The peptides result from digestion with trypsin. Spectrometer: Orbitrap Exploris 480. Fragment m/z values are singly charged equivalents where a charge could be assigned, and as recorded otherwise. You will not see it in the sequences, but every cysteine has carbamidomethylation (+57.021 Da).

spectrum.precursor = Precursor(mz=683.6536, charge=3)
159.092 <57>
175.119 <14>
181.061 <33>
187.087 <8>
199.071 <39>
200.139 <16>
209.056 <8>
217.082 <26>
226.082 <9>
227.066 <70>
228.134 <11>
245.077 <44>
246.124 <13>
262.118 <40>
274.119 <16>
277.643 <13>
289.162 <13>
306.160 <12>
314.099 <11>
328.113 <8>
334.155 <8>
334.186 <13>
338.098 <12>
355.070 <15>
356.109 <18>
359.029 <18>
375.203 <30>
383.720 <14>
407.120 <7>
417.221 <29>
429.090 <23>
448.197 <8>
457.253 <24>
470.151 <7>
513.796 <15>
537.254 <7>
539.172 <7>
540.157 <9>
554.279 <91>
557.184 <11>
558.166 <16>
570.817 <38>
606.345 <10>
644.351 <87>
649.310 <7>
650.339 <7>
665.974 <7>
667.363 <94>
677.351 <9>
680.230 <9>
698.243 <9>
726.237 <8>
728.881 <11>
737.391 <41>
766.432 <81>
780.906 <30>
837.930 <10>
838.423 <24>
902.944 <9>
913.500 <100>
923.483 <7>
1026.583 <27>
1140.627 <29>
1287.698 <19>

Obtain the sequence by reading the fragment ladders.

The uncharged mass of the precursor at m/z 683.6536 (3+) is 2047.939 Da.

y ladder, starting at 19.018 for water plus a proton, read from the C-terminus:
y1 175.119: +156.101 = R
y2 289.162: +114.043 = N
y3 417.221: +128.059 = Q
y4 554.279: +137.058 = H
y5 667.363: +113.084 = L/I
y6 766.432: +99.069 = V
y7 913.500: +147.068 = F
y8 1026.583: +113.083 = L/I
y9 1140.627: +114.044 = N
y10 1287.698: +147.071 = F
From the final y ion to the whole peptide (MH+): 761.25 = residues not identified by this step

Partial sequence: (761.25 Da)FNLFVLHQNR. I and L are not distinguished.

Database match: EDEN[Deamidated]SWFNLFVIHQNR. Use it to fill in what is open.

761.25 Da is EDEN[Deamidated]SW, whose residues add up to 761.250.
The whole peptide comes to 2047.939 Da, against 2047.939 measured.

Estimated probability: 98%
Assignments: {"159.092": "W immonium", "175.119": "y1", "200.139": "NL-CO internal", "217.082": "a2", "227.066": "b2-H2O", "228.134": "NL internal", "245.077": "b2", "246.124": "SW-CO internal", "262.118": "FN internal", "274.119": "SW internal", "277.643": "y4 2+", "289.162": "y2", "306.160": "WF-CO internal", "334.155": "WF internal", "334.186": "y5 2+", "356.109": "b3-H2O", "375.203": "y6-NH3 2+", "383.720": "y6 2+", "417.221": "y3", "448.197": "WFN internal", "457.253": "y7 2+", "513.796": "y8 2+", "537.254": "y4-NH3", "554.279": "y4", "558.166": "b5-H2O", "570.817": "y9 2+", "644.351": "y10 2+", "650.339": "y5-NH3", "667.363": "y5", "728.881": "y11-NH3 2+", "737.391": "y11 2+", "766.432": "y6", "780.906": "y12 2+", "838.423": "y13 2+", "902.944": "y14 2+", "913.500": "y7", "1026.583": "y8", "1140.627": "y9", "1287.698": "y10"}